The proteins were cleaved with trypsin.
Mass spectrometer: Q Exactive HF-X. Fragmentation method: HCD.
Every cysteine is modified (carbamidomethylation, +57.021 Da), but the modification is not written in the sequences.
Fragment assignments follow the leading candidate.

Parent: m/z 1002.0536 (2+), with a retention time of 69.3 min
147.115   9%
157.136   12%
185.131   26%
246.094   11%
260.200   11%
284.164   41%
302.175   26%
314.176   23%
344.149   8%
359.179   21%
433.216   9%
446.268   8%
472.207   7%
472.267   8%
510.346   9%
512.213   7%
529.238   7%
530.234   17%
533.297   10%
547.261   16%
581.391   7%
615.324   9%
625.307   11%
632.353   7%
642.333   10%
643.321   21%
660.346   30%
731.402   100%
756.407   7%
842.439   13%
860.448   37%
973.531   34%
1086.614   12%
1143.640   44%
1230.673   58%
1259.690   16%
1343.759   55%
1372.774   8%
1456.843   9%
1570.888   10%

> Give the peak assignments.
y7 = 731.402; y12 = 1230.673; y13 = 1343.759; b3-H2O = 284.164; y9 = 973.531; b6 = 660.346; b3 = 302.175; int LMN = 359.179; b6-NH3 = 643.321; b5-NH3 = 530.234; b5 = 547.261; y10 = 1086.614; int MN = 246.094; y2 = 260.200; y5 = 533.297; b6-H2O = 642.333; y15 = 1570.888; b4 = 433.216; y14 = 1456.843; y1 = 147.115; int LMNI = 472.267; y4 = 446.268; b7-NH3 = 756.407; int PTSGE = 472.207; a6 = 632.353

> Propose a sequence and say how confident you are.
STLMNILSGLLEPTSGEIK
Confidence: almost certain, 99%

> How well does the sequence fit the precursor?
Error in ppm: +13.5 (calculated m/z 1002.0401).